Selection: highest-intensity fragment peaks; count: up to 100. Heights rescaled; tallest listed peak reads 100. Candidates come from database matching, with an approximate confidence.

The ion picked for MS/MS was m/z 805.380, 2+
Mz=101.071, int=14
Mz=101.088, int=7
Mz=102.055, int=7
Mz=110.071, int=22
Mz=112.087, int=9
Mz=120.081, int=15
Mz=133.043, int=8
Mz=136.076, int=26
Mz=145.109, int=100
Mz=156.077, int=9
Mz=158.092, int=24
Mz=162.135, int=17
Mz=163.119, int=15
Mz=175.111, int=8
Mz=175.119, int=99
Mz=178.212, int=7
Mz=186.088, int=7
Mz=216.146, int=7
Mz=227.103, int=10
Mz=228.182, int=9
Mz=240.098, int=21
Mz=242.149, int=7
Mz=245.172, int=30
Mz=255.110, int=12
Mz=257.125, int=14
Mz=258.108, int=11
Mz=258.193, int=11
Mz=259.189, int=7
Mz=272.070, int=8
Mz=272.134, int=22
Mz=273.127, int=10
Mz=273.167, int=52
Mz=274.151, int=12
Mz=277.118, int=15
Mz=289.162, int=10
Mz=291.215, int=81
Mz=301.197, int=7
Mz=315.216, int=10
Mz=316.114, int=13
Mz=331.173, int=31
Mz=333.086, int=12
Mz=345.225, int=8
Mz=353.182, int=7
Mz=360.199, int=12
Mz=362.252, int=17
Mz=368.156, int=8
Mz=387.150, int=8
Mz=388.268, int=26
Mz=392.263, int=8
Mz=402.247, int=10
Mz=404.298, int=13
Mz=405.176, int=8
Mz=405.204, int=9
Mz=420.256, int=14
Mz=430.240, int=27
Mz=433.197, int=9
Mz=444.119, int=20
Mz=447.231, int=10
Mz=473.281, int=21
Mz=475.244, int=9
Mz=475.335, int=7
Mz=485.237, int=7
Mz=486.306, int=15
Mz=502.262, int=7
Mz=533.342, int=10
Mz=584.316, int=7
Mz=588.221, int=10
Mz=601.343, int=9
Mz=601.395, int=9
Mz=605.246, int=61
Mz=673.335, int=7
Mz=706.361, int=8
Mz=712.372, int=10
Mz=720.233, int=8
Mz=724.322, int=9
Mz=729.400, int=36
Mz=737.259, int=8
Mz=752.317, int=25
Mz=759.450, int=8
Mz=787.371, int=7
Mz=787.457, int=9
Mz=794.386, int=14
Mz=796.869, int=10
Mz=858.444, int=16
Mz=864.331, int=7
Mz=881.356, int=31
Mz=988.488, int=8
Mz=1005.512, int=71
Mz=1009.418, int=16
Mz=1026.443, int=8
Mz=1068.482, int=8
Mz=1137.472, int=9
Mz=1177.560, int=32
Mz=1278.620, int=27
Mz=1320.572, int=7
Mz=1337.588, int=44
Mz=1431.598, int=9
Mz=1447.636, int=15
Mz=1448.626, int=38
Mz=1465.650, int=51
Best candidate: [iTRAQ4plex]-QC[Carbamidomethyl]GDFEQQLANR, probability 99%
Modified residues: an iTRAQ 4-plex tag on the N-terminus and carbamidomethylation on C2 | Molecular formula: C63[13C]3H104N21[15N]O23S | Bonds covered: 10 of 11 | Protein's organism: Mus musculus | Order taken from the database: G3-D4
Fragment annotation: y1 at 175.119, y2 at 289.162, y3 at 360.199, y4 at 473.281, y5 at 601.343, y6 at 729.400, y7 at 858.444, y8 at 1005.512, y10 at 1177.560, y11 at 1337.588, b1 at 273.167, b2 at 433.197, b4 at 605.246, b5 at 752.317, b6 at 881.356, b7 at 1009.418, b8 at 1137.472, y1-NH3 at 158.092, y2-NH3 at 272.134, y5-NH3 at 584.316, y6-NH3 at 712.372, y8-NH3 at 988.488, y11-NH3 at 1320.572, b4-NH3 at 588.221, b6-NH3 at 864.331, a1 at 245.172, a2 at 405.204, a5 at 724.322, parent-NH3++ at 796.869, internal AN at 186.088, internal EQ-H2O at 240.098, internal QL at 242.149, internal QQ at 257.125, internal EQ at 258.108, internal FE at 277.118, internal C[Carbamidomethyl]GD at 333.086, internal FEQ at 405.176, Imm-Q at 101.071, Imm-E at 102.055, Imm-R-NH3 at 112.087, Imm-F at 120.081, Imm-C(cam) at 133.043, cleaved tag at 145.109

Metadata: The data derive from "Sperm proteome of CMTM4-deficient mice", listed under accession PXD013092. Species sampled: Mus musculus. Experimental condition: material: sperm; itraq mix: Cmtm4 knockout and wild type. Proteins were subjected to digestion with trypsin. Spectra were acquired on Q Exactive.